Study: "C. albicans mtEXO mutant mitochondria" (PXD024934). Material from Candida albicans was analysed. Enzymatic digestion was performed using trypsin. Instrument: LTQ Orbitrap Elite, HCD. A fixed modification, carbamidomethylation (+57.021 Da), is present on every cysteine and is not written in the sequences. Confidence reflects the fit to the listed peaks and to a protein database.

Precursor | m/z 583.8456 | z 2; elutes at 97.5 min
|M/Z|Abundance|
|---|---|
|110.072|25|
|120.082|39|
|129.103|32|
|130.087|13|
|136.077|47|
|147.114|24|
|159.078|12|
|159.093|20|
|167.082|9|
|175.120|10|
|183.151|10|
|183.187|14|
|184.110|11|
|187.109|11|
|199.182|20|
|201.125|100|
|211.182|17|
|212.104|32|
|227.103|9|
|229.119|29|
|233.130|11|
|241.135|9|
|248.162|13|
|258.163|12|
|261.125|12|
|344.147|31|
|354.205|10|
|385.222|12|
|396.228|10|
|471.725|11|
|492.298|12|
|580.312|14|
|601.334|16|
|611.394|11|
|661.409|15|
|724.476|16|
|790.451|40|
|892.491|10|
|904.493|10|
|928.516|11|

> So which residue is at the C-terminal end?
K, lysine.

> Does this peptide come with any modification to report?
Modifications to report: none.

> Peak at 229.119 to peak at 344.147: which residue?
Subtraction gives 115.028, which matches the residue mass of aspartate (D) (115.027).

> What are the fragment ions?
147.114 y1 +K, 248.162 y2 +T, 385.222 y3 +H, 611.394 y5 +LL, 724.476 y6 +L, 229.119 b2 +DL, 344.147 b3 +D, 129.103 y1-H2O, 130.087 y1-NH3, 201.125 a2, 110.072 H immonium

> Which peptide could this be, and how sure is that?
- DLDVLLLHTK (0.99)

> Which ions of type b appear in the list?
b2 and b3.

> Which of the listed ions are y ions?
y1, y2, y3, y5 and y6.